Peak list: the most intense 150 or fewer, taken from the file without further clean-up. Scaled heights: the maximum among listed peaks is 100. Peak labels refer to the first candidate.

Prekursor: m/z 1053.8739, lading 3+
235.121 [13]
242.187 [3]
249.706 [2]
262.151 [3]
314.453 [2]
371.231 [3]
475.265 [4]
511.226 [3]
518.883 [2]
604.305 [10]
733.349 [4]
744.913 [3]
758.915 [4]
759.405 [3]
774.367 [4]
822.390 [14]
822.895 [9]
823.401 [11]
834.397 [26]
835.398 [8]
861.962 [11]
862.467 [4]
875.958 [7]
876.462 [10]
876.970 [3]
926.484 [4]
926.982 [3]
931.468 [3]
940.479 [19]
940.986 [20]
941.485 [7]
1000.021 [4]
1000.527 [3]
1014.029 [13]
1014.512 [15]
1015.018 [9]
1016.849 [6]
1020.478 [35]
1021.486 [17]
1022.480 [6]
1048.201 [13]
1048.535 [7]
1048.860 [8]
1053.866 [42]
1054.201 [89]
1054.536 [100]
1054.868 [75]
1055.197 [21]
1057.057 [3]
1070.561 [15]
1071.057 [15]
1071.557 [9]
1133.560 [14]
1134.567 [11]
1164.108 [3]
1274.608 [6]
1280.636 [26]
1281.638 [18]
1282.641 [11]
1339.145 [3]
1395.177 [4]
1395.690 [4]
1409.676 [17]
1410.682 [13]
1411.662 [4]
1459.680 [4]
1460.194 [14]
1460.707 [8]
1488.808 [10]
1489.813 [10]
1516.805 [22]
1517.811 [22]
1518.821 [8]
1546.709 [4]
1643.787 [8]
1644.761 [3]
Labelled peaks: 235.121 -> internal PH; 242.187 -> b(2); 262.151 -> y(2); 371.231 -> b(3); 475.265 -> y(4); 604.305 -> y(5); 733.349 -> y(6); 758.915 -> b(13)^2; 822.390 -> y(13)^2; 822.895 -> y(13)^2 isotope; 823.401 -> y(13)^2 2nd isotope; 834.397 -> y(7); 835.398 -> y(7) isotope; 875.958 -> b(15)^2; 876.462 -> b(15)^2 isotope; 876.970 -> b(15)^2 2nd isotope; 926.484 -> b(8)-NH3; 931.468 -> b(16)-H2O^2; 940.479 -> b(16)^2; 940.986 -> b(16)^2 isotope; 941.485 -> b(16)^2 2nd isotope; 1014.029 -> b(17)^2; 1020.478 -> y(8); 1021.486 -> y(8) isotope; 1048.201 -> parent-NH3^3; 1048.535 -> parent-NH3^3 isotope; 1053.866 -> parent^3; 1054.201 -> parent^3 isotope; 1054.536 -> parent^3 2nd isotope; 1054.868 -> parent^3 3rd isotope; 1070.561 -> b(18)^2; 1071.057 -> b(18)^2 isotope; 1071.557 -> b(18)^2 2nd isotope; 1133.560 -> y(9); 1134.567 -> y(9) isotope; 1280.636 -> y(10); 1281.638 -> y(10) isotope; 1282.641 -> y(10) 2nd isotope; 1395.177 -> y(23)^2; 1395.690 -> y(23)^2 isotope; 1409.676 -> y(11); 1410.682 -> y(11) isotope; 1488.808 -> a(13); 1489.813 -> a(13) isotope; 1516.805 -> b(13); 1517.811 -> b(13) isotope; 1518.821 -> b(13) 2nd isotope; 1643.787 -> y(13)
Top hit: IKELESSRPVETFPHEFLWTEEVNSR
P(correct): 99%
PTMs: none
Theoretical neutral mass: 3158.5673 Da
Error: +10.3 ppm
Intensity explained: 83%
Backbone bonds with an ion: 12 of 25
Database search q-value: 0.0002
Species: Dictyostelium discoideum
Neutral mass: 3158.600 Da
Order not shown by the fragments: I1-K2, L4-F13, P14-H15, V23-N24, S25-R26

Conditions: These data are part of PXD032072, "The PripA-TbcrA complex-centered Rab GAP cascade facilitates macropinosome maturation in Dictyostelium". The material is from Dictyostelium discoideum. The digest was prepared with trypsin. Fragmentation: HCD; instrument: Q Exactive.